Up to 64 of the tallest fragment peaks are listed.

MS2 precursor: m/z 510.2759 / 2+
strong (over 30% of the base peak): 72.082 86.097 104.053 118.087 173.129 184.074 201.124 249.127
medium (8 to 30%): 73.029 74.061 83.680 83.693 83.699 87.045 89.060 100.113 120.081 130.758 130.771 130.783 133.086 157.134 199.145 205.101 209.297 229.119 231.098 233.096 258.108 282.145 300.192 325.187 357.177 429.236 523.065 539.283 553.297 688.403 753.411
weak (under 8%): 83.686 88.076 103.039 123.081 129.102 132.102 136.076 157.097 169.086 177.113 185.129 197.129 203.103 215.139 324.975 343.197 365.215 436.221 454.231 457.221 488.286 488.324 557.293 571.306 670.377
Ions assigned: 118.087 = y1 +V; 249.127 = y2 +M; 201.124 = b2 +SL; 300.192 = b3 +V; 429.236 = b4 +E; 557.293 = b5 +Q; 670.377 = b6 +L; 539.283 = b5-H2O; 753.411 = b7-H2O; 173.129 = a2; 197.129 = int(LT-H2O); 205.101 = int(TM-CO); 215.139 = int(LT); 229.119 = int(VE); 233.096 = int(TM); 258.108 = int(EQ); 325.187 = int(QLT-H2O); 343.197 = int(QLT); 357.177 = int(VEQ); 72.082 = imm(V); 74.061 = imm(T); 86.097 = imm(L/I); 104.053 = imm(M)
Interpretation: SLVEQLTMV
Est. probability: 0.99
Close rivals: none in contention
Modifications: none
Elemental formula: C44H78N10O15S
Mass error: +0.4 ppm
Matched intensity: 60%
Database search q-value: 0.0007
Taxon: Homo sapiens
Residues whose order the peaks leave open: S1-L2

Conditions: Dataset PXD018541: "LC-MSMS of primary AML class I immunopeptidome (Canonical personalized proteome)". Taxonomy: Homo sapiens. Recorded for this sample: material: leukemic blasts; clinical group: acute myeloid leukemia; extract: MHC class I peptides. Note that the peptides were measured with no protease digestion. What were the spectra measured on? Q Exactive HF.